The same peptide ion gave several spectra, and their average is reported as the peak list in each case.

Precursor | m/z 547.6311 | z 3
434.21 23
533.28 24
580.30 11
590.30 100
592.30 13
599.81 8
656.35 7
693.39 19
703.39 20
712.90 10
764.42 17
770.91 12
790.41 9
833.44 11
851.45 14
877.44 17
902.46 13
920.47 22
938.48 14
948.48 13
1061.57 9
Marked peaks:
434.21	y(3) +QMR
533.28	y(4) +V
590.30	y(5) +G
703.39	y(6) +L
790.41	y(7) +S
877.44	y(8) +S
948.48	y(9) +A
1061.57	y(10) +L
599.81	y(11)^2 +H
656.35	y(12)^2 +L
712.90	y(13)^2 +I
580.30	b(5)
693.39	b(6) +L
764.42	b(7) +A
851.45	b(8) +S
938.48	b(9) +S
833.44	b(8)-H2O
920.47	b(9)-H2O
ID: TDILHLASSLGVQMR
Reliability: 99%
Alternatives: nothing close
PTMs: none | Residues whose order the peaks leave open: T1-D2, Q13-R15

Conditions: The origin of the sample is Zea mays. Precursor fragmentation: CID.